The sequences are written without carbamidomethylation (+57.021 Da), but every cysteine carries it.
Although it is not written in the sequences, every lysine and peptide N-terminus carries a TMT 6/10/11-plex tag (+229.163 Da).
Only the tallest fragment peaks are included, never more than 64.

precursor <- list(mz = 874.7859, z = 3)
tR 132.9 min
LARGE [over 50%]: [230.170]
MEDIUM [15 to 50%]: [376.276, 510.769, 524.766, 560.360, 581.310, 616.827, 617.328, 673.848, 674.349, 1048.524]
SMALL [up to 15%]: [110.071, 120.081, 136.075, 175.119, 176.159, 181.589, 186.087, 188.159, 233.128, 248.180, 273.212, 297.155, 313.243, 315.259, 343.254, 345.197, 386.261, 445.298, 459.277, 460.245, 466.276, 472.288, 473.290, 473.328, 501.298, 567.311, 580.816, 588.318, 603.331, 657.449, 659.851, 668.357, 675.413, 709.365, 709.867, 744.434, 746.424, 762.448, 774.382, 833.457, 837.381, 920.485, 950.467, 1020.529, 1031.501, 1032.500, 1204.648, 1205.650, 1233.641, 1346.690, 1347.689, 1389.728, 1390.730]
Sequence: DRPSFSEIANALGDSSADSKP [secure]
Elemental formula: C106[13C]8H182N28[15N]2O40
Calculated mass: 2621.3339 Da
Intensity explained: 57%
Bonds covered: 13 of 20
Residues whose order the peaks leave open: P3-S6, L12-D14, A17-D18, K20-P21
Assignments:
230.170 → intact tag
524.766 → b7 2+
674.349 → b10 2+ isotope
673.848 → b10 2+
560.360 → y3
617.328 → b9 2+ isotope
1048.524 → b7
616.827 → b9 2+
581.310 → b8 2+
1020.529 → a7
473.328 → y2
709.867 → b11 2+ isotope
920.485 → y7
345.197 → b1
709.365 → b11 2+
120.081 → immonium F
1031.501 → b7-NH3
1347.689 → b10 isotope
460.245 → b6 2+
746.424 → y5
501.298 → b2
833.457 → y6
1346.690 → b10
668.357 → b4-NH3

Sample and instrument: The biological material was derived from Sus scrofa domesticus. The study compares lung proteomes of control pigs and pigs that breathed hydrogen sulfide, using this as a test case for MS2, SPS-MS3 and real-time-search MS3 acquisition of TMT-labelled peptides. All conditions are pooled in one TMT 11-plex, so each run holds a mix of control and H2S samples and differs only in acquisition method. The sample: material: lung tissue; tmt mix: control and hydrogen sulfide inhalation lung samples; fraction: fraction 4. Cleaved with trypsin. The fragmentation method was HCD, and the measurements were made on Orbitrap Fusion Lumos.